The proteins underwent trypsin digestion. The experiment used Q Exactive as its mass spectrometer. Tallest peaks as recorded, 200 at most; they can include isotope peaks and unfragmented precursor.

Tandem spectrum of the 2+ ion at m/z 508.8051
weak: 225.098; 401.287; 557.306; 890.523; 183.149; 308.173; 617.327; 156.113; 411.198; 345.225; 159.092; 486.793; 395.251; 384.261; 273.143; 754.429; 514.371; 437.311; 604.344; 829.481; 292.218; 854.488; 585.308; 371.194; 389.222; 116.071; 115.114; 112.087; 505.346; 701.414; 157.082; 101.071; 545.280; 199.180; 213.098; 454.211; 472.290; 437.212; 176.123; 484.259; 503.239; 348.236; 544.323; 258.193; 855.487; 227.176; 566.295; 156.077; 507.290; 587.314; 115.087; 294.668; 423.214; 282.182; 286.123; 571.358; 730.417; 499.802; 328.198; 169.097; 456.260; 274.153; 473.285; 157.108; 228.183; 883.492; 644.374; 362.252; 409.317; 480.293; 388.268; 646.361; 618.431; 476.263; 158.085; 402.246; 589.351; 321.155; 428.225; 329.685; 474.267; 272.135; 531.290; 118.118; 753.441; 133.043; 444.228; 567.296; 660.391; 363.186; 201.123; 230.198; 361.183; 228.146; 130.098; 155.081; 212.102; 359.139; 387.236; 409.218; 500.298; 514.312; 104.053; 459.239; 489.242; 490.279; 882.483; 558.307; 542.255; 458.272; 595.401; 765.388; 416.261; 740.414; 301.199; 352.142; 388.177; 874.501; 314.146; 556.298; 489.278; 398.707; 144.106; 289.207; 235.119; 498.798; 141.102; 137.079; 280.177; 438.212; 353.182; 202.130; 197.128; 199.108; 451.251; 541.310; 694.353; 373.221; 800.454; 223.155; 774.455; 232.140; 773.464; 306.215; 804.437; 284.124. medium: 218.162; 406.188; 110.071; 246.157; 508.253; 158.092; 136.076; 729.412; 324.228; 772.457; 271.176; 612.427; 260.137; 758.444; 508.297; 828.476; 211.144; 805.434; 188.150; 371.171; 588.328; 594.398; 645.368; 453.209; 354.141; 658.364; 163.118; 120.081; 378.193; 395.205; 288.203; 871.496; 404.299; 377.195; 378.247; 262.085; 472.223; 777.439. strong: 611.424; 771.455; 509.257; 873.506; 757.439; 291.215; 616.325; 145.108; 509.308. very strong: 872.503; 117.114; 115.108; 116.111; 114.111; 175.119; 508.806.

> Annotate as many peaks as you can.
112.09 (immonium R-17); 114.11 (reporter ion); 115.11 (reporter ion); 115.11 (reporter ion); 116.11 (reporter ion); 117.11 (reporter ion); 118.12 (reporter ion M+1); 133.04 (immonium C(cam)); 145.11 (tag ion); 157.11 (y1-18); 158.09 (y1-17); 175.12 (y1); 176.12 (y1 M+1); 218.16 (a1); 246.16 (b1); 271.18 (y2-17); 288.20 (y2); 289.21 (y2 M+1); 306.22 (y5^2); 324.23 (internal PLL); 378.19 (a2); 384.26 (y3-17); 388.18 (b2-18); 401.29 (y3); 406.19 (b2); 437.31 (internal PLLL); 484.26 (internal C(cam)PLL); 499.80 (precursor-18^2); 503.24 (b3); 508.81 (precursor^2); 509.31 (precursor^2 M+1); 514.37 (y4); 588.33 (a4); 594.40 (y5-17); 595.40 (y5-17 M+1); 611.42 (y5); 612.43 (y5 M+1); 616.33 (b4); 617.33 (b4 M+1); 701.41 (a5); 729.41 (b5); 730.42 (b5 M+1); 754.43 (y6-17); 771.46 (y6); 772.46 (y6 M+1); 773.46 (y6 M+2)

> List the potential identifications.
(itraq4)-TC(cam)PLLLR
Probability: 99%